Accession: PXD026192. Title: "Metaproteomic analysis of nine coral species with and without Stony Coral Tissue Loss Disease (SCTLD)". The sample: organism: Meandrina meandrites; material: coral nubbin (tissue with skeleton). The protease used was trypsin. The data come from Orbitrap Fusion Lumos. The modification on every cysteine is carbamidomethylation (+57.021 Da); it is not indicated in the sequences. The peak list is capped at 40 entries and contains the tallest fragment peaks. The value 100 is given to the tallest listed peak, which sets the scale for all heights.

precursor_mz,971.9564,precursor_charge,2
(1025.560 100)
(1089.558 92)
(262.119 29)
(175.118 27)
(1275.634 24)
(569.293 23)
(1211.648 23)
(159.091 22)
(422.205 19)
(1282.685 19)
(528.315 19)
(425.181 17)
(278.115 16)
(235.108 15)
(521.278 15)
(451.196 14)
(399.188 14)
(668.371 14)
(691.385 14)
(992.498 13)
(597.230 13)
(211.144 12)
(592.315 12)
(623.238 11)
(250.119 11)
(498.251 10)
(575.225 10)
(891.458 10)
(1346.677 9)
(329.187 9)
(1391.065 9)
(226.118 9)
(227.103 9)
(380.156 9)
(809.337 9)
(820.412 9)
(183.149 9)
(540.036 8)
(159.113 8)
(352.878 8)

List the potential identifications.
GDFNYAWPTAEVAVM[Oxidation]GAK - confident

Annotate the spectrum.
159.091 [immonium W], 399.188 [internal-PTAE], 422.205 [y4], 425.181 [internal-FNY], 521.278 [y5], 528.315 [y6-CH4SO], 569.293 [internal-PTAEVA], 592.315 [y6], 597.230 [b5], 691.385 [y7], 820.412 [y8], 891.458 [y9], 992.498 [y10], 1025.560 [y11-CH4SO], 1089.558 [y11], 1275.634 [y12], 1346.677 [y13]

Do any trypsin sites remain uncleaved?
Zero missed sites.

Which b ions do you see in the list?
b5.

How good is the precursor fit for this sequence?
Expected m/z 971.9538; deviation +2.6 ppm.

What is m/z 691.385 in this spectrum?
m/z: 691.385 | Ion: y7 | Description: the last 7 residues (VAVMGAK), charge 1+